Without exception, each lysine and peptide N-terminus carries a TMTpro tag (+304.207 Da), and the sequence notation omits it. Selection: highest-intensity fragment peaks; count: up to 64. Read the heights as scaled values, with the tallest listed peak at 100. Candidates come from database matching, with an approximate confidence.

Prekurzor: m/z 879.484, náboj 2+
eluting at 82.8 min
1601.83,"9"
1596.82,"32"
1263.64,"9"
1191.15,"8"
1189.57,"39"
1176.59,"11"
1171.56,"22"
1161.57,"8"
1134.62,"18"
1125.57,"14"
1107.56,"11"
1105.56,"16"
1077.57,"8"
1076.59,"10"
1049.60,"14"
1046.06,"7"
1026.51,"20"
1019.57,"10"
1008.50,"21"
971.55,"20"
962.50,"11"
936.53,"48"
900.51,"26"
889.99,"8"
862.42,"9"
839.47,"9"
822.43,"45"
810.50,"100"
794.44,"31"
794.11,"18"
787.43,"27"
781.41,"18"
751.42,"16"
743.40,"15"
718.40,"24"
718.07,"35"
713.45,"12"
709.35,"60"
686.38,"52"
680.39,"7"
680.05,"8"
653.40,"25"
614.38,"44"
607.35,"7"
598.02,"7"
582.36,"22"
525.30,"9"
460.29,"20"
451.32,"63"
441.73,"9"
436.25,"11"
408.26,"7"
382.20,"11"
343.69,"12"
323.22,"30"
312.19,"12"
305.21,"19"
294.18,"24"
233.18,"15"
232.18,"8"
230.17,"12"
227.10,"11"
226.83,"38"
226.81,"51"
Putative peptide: MGTDLPWAMK, probability 99%
Chemical formula: C67[13C]14H130N14[15N]4O20S2; Calculated mass: 1756.9501 Da; Cleavages seen: 7 of 9; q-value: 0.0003; From protein: 2-nitropropane dioxygenase (Bd2156, Q6ML62); Position in protein: 247-256; Measured neutral mass: 1756.953 Da; Order not fixed by the main ion series: G2-D4
Fragment annotation: 305.21 tag ion; 408.26 a1; 436.25 b1; 451.32 y1; 582.36 y2; 653.40 y3; 709.35 b4; 794.44 a5; 822.43 b5; 839.47 y4; 936.53 y5; 1049.60 y6; 1077.57 a7; 1105.56 b7; 1176.59 b8

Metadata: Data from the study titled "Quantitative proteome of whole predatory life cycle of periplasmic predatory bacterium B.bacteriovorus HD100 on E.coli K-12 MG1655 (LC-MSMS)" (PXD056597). This one is from Bdellovibrio bacteriovorus HD100. Conditions of this sample: strain: HD100 and K-12 MG1655; material: cell pellet; genotype: wild type; medium: Ca/HEPES buffer. enzyme=trypsin. These spectra were measured on Orbitrap Fusion Lumos.